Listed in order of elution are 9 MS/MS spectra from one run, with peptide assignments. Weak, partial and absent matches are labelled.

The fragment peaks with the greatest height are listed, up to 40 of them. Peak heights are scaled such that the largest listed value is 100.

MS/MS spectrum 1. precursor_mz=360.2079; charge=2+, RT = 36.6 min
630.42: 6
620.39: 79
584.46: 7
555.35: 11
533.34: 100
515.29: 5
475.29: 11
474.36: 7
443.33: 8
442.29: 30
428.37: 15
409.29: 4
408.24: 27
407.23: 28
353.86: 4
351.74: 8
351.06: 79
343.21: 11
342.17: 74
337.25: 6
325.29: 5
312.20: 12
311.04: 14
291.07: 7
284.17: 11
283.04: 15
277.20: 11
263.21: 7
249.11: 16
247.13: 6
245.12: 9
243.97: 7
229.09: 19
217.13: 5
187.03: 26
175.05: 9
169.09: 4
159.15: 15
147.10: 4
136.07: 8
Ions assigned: no assignments
Candidates, best first: no confident match

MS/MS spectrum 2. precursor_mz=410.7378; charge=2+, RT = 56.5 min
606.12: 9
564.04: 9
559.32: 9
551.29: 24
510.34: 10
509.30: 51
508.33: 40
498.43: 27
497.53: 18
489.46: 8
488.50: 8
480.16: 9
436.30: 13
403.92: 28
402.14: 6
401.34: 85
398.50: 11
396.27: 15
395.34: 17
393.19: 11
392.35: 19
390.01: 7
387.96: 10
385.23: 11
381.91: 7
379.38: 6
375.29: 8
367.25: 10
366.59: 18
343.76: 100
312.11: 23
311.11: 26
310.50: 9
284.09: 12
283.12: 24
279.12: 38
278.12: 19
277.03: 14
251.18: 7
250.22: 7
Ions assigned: no assignments
Candidates, best first: unidentified

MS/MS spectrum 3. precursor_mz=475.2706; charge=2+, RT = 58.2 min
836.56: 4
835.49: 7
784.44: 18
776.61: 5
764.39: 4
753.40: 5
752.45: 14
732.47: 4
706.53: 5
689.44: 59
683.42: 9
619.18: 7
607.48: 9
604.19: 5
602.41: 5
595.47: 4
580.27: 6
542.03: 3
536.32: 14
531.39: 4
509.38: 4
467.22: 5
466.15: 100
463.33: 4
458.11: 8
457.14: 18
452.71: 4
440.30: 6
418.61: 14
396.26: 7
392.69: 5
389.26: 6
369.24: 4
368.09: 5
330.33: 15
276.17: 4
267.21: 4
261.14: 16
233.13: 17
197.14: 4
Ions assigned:
  389.26 y3
  531.39 y5
  602.41 y6
  689.44 y7
  261.14 b2
  784.44 y8-H2O
  330.33 b3-H2O
  233.13 a2
  466.15 precursor-H2O++
Candidates, best first:
1) FLSAAAELK - tentative

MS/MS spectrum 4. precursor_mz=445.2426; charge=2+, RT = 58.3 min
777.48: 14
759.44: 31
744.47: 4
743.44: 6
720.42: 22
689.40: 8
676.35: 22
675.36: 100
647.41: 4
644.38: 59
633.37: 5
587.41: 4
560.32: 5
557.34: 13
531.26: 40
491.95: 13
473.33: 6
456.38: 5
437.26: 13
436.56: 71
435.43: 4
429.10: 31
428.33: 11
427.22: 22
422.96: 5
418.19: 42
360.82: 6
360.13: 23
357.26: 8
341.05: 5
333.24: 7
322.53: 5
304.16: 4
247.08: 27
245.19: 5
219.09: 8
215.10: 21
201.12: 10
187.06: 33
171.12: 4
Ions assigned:
  333.24 y2
  560.32 y4
  675.36 y5
  215.10 b2
  557.34 b5
  743.44 b6
  187.06 a2
  436.56 precursor-H2O++
  676.35 y5 isotope
Candidates, best first:
1) TLDQVWK - tentative

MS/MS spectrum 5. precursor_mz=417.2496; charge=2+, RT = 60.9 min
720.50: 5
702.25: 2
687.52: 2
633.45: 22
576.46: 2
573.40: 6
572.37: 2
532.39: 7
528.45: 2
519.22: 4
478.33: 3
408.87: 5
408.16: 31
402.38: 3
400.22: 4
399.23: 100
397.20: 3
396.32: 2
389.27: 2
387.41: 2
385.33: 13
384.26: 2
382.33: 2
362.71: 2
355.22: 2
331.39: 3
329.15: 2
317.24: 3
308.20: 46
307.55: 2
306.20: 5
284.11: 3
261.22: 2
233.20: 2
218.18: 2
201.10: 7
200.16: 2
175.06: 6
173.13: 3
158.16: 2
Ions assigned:
  175.06 y1
  306.20 y2
  532.39 y4
  633.45 y5
  317.24 y5++
  720.50 y6
  201.10 b2
  528.45 b5
  308.20 y5-H2O++
  284.11 b3-H2O
  397.20 b4-H2O
  173.13 a2
  408.16 precursor-H2O++
Candidates, best first:
1) LSTLLMR - good
Modifications: none
Chemical formula: C36H68N10O10S
Theoretical neutral mass: 832.4841 Da
Share of listed intensity explained: 45%
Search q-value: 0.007
Protein: PTS system fructose-specific EIIABC component (fruA, P71012)
Location: 120-126

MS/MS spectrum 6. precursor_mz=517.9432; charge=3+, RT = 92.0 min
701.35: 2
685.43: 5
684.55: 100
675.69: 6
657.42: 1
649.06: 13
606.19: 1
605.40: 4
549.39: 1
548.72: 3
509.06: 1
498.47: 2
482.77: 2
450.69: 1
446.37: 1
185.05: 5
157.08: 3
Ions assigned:
  649.06 y6
  684.55 y11++
  185.05 b2
  157.08 a2
Candidates, best first:
1) AIQEWFKTNSSLK - fair

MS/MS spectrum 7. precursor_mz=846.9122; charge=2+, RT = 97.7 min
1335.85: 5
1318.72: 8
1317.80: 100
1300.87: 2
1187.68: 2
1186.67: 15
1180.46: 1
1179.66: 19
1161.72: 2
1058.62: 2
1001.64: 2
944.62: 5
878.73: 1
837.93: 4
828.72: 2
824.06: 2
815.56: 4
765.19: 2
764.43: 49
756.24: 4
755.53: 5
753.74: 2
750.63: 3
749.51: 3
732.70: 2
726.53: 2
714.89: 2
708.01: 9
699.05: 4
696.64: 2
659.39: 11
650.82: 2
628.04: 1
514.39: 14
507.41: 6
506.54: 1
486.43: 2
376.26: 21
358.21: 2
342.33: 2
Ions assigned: no assignments
Candidates, best first: unassigned

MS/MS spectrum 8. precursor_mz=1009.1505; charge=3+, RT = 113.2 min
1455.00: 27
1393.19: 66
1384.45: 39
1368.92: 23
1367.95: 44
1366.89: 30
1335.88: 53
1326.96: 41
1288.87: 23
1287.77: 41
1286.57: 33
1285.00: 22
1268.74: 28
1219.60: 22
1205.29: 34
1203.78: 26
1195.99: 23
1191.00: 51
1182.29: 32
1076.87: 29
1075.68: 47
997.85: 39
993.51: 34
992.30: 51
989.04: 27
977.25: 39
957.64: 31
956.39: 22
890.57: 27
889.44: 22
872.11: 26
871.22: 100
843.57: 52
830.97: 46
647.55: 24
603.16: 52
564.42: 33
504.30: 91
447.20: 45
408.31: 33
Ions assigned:
  647.55 y6
  889.44 y8
  1075.68 y10
  1203.78 y11
  1366.89 y12
  1286.57 b12
  1268.74 b12-H2O
  1076.87 y10 isotope
Candidates, best first:
1) MLATAIHMMQGTPYIYQGEELGMTNPK - good
Modifications: none
Chemical formula: C132H209N33O40S4
Theoretical neutral mass: 3024.4217 Da
Share of listed intensity explained: 16%
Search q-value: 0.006
Protein: Trehalose-6-phosphate hydrolase (treA, P39795)
Location: 350-376

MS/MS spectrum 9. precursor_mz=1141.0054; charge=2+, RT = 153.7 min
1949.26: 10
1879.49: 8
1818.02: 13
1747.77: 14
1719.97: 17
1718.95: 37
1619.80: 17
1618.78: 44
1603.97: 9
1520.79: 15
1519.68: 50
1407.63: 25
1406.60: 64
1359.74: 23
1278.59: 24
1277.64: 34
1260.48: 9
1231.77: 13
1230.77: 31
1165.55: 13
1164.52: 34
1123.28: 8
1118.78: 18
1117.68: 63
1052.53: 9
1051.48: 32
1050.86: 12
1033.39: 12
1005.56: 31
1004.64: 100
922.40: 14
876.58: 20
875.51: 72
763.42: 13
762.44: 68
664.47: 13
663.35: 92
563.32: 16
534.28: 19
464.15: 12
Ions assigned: no assignments
Candidates, best first: none found

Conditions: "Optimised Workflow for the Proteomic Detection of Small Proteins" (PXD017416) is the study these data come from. Biological source: Bacillus subtilis subsp. subtilis str. 168. The sample: strain: 168 trp+; material: cells; extract: trypsin digest; method: LTQ Orbitrap Elite, CID. The protease used was trypsin. Spectra were acquired by CID fragmentation. Fragments were measured at unit resolution, so match them within 0.5 m/z.